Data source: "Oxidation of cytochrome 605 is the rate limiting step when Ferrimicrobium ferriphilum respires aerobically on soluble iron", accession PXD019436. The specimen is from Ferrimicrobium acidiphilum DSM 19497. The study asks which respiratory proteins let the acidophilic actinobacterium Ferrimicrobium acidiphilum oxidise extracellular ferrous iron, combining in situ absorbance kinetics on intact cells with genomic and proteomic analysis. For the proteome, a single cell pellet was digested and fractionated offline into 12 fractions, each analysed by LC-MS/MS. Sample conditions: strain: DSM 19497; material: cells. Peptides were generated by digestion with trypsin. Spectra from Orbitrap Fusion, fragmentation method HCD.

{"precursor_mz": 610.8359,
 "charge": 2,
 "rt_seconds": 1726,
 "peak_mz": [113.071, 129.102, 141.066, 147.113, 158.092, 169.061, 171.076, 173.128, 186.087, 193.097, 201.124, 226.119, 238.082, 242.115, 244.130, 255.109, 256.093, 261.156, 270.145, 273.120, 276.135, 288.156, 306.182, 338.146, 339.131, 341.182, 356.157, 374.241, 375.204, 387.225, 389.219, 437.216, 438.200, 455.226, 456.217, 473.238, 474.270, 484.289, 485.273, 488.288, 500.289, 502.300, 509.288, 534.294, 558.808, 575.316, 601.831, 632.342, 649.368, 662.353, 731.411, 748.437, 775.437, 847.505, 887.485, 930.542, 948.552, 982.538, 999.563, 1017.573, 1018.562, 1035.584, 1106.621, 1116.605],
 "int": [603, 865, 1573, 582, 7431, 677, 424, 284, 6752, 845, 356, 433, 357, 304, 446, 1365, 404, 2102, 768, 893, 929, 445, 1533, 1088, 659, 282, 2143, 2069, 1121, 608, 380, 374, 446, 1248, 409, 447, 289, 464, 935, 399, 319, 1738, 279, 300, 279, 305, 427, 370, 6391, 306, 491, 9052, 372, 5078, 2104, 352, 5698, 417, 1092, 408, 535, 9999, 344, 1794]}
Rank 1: NASTVVFQLNK (0.99)
Precursor mass error: +1.0 ppm; Bond coverage: 10 of 10; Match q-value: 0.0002; Taxon: Ferrimicrobium acidiphilum
Annotation:
1035.584,y9
748.437,y6
158.092,a2
186.087,b2
649.368,y5
948.552,y8
847.505,y7
356.157,b4-18
261.156,y2
374.241,y3
502.300,y4
255.109,b3-18
455.226,b5-18
375.204,internal-VFQ
485.273,y4-17
276.135,internal-FQ
273.120,b3
129.102,y1-18
270.145,internal-STV-18
169.061,b2-17
387.225,internal-STVV
147.113,y1
1018.562,y9-17
731.411,y6-17
484.289,y4-18
473.238,b5
244.130,y2-17
288.156,internal-STV
601.831,precursor-18^2
1017.573,y9-18
256.093,b3-17
488.288,internal-VFQL
389.219,internal-FQL
632.342,y5-17
201.124,internal-TV
930.542,y8-18
1106.621,y10
474.270,internal-VVFQ
173.128,internal-TV-28
509.288,y9-18^2